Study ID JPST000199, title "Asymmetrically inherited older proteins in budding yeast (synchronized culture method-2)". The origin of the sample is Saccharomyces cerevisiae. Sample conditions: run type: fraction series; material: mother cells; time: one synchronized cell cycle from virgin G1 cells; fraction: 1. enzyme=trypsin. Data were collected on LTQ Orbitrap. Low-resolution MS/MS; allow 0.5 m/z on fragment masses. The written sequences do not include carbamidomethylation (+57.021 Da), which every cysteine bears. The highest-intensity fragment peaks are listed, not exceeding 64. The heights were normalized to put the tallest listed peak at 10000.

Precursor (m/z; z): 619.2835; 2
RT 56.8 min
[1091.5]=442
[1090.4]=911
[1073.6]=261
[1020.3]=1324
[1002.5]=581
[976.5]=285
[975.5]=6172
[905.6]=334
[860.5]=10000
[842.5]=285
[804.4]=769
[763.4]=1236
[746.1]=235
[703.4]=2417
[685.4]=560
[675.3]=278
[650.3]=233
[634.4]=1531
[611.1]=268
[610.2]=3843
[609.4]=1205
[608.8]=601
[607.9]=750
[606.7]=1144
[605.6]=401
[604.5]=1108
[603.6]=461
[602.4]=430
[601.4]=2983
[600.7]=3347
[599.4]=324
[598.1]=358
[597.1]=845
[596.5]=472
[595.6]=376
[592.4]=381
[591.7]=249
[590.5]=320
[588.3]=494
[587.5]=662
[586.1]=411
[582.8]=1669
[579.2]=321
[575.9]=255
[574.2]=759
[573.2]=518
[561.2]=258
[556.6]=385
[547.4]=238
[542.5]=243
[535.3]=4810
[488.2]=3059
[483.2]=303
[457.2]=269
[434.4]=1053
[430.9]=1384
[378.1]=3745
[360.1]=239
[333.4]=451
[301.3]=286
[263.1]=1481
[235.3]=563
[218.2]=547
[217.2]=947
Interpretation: FDDPEVTTDAK - 99%
Formula: C53H80N12O22; Protein match: Heat shock protein SSA3 (SSA3, P09435); Location: 76-86; Species: Saccharomyces cerevisiae; Measured neutral mass: 1236.552 Da; Residues the ladder does not order: none
Identified fragments: 218.2: y(2); 235.3: a(2); 263.1: b(2); 333.4: y(3); 360.1: b(3)-H2O; 378.1: b(3); 430.9: y(8) 2+; 434.4: y(4); 457.2: b(4)-H2O; 488.2: y(9) 2+; 535.3: y(5); 604.5: b(5); 605.6: b(5) 13C; 610.2: precursor-H2O 2+; 634.4: y(6); 675.3: a(6); 685.4: b(6)-H2O; 703.4: b(6); 763.4: y(7); 804.4: b(7); 842.5: y(8)-H2O; 860.5: y(8); 905.6: b(8); 975.5: y(9); 976.5: y(9) 13C; 1002.5: b(9)-H2O; 1090.4: y(10); 1091.5: b(10)